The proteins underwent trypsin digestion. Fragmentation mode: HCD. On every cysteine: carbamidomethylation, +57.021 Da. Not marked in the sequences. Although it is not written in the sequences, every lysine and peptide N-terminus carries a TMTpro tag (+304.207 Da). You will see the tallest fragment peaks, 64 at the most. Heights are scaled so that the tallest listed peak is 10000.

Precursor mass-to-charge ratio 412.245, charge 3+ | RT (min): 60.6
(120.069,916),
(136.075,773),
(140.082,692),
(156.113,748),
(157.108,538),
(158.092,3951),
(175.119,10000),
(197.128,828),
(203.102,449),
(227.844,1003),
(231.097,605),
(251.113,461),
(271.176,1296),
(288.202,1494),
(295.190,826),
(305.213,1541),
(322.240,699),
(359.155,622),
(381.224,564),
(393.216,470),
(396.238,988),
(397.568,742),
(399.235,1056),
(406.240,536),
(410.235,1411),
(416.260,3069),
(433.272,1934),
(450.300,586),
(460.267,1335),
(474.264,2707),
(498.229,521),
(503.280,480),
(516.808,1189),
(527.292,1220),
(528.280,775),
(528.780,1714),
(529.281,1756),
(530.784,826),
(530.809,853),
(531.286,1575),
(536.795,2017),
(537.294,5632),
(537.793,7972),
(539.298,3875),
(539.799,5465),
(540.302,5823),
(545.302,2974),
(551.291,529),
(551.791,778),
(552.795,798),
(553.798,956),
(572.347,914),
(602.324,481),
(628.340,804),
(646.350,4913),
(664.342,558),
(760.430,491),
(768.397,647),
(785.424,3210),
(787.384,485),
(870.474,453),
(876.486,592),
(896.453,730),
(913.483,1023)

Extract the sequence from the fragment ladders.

In neutral form, the 3+ precursor at m/z 412.245 has a mass of 1233.713 Da.

y ions in order from the C-terminus, measured from water plus a proton (19.018):
y1 175.119: +156.101 = R
y2 288.202: +113.083 = L/I
y3 416.260: +128.058 = Q
y4 545.302: +129.042 = E
y5 646.350: +101.048 = T
End of the y ladder to MH+: 588.37 = possibly Q + R, after taking off the terminal +304.21

Reading, N- to C-terminus: {588.37}TEQLR (unresolved stretches are given as masses). I and L are not distinguished.

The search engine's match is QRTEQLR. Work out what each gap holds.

(tmtpro)-QR accounts for the 588.37 gap (calc. 588.367).
Whole peptide: calculated 1233.711 Da, measured 1233.713.

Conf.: 0.99
Fragment assignments:
- y1-H2O, 157.108
- y1-NH3, 158.092
- y1, 175.119
- int TE-CO, 203.102
- int TE, 231.097
- y2-NH3, 271.176
- y2, 288.202
- b2(2+), 295.190
- tag ion, 305.213
- int TEQ, 359.155
- y6-NH3(2+), 393.216
- y3-NH3, 399.235
- p-H2O(3+), 406.240
- b4(2+), 410.235
- y3, 416.260
- b1, 433.272
- b5(2+), 474.264
- y4-H2O, 527.292
- y4-NH3, 528.280
- b6(2+), 530.809
- y4, 545.302
- b2-NH3, 572.347
- y5-H2O, 628.340
- y5, 646.350
- y6-NH3, 785.424